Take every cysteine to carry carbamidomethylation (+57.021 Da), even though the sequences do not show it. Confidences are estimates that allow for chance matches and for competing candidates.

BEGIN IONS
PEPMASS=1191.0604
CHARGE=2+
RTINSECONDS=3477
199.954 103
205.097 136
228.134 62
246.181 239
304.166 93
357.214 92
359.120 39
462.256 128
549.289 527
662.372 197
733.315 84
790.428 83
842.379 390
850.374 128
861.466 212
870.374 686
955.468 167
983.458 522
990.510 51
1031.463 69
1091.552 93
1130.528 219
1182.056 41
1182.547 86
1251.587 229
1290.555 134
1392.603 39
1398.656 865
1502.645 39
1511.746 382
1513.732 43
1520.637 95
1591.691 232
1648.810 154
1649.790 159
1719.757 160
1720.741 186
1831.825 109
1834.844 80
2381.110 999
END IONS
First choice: GFVQDDAHIFCTEAQISSEVK
Estimated confidence: 0.99
Close rivals: none
Explained intensity: 89%; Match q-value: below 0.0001; Precursor neutral mass: 2380.106 Da; Order not fixed by the main ion series: G1-F2, Q4-A7, S18-E19, V20-K21
Peak labels: 246.181: y2 | 462.256: y4 | 549.289: y5 | 662.372: y6 | 790.428: y7 | 861.466: y8 | 990.510: y9 | 1091.552: y10 | 1251.587: y11 | 1398.656: y12 | 1511.746: y13 | 1648.810: y14 | 205.097: b2 | 304.166: b3 | 733.315: b7 | 870.374: b8 | 983.458: b9 | 1130.528: b10 | 1290.555: b11 | 1520.637: b13 | 1591.691: b14 | 1719.757: b15 | 357.214: y3-18 | 1502.645: b13-18 | 842.379: a8 | 955.468: a9 | 1182.056: prec-18(2+) | 1182.547: prec-17(2+) | 2381.110: prec | 228.134: internal VQ | 359.120: internal QDD

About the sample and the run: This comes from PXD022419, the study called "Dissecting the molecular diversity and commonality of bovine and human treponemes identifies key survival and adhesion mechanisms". Sample conditions: organism: Treponema phagedenis; material: cell pellet. The peptides come from proteins digested with trypsin. The measurements were made on Q Exactive.